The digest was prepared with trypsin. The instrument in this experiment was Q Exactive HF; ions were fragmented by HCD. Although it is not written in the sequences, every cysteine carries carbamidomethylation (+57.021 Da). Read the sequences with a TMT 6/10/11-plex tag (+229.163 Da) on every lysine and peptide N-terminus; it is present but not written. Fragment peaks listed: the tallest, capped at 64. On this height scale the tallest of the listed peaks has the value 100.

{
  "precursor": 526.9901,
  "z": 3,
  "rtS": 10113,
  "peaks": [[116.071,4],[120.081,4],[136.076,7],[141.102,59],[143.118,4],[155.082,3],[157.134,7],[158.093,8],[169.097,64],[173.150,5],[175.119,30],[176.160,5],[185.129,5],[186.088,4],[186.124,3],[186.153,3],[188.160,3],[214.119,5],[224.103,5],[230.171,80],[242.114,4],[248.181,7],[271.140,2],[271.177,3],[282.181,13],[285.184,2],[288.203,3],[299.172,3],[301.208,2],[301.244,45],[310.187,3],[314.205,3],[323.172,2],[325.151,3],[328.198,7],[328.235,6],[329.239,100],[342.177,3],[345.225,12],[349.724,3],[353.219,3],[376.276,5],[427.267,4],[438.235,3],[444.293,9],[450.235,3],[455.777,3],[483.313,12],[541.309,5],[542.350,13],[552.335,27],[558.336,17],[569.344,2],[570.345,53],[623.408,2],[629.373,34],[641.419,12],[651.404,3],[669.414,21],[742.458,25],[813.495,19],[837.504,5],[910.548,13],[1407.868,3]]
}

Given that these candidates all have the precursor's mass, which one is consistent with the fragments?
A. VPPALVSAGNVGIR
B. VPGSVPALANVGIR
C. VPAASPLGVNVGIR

Option B: VPGSVPALANVGIR.

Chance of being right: 99%
Peak assignments: y1 at 175.119, y2 at 288.203, y3 at 345.225, y4 at 444.293, y5 at 558.336, y6 at 629.373, y7 at 742.458, y8 at 813.495, y9 at 910.548, y9++ at 455.777, b1 at 329.239, b3 at 483.313, b4 at 570.345, b5 at 669.414, b7 at 837.504, y1-NH3 at 158.093, y2-NH3 at 271.177, y3-NH3 at 328.198, y4-NH3 at 427.267, y5-NH3 at 541.309, b4-H2O at 552.335, b5-H2O at 651.404, a1 at 301.244, a4 at 542.350, a5 at 641.419, internal-PA-CO at 141.102, internal-PG at 155.082, internal-AL-CO at 157.134, internal-PA at 169.097, internal-AL at 185.129, internal-AN at 186.088, internal-NV-CO at 186.124, internal-NV at 214.119, internal-PGS-H2O at 224.103, internal-PGS at 242.114, internal-NVG at 271.140, internal-PAL at 282.181, internal-LAN at 299.172, internal-ANVG at 342.177, internal-PALA at 353.219, internal-PGSVP at 438.235, tag ion at 230.171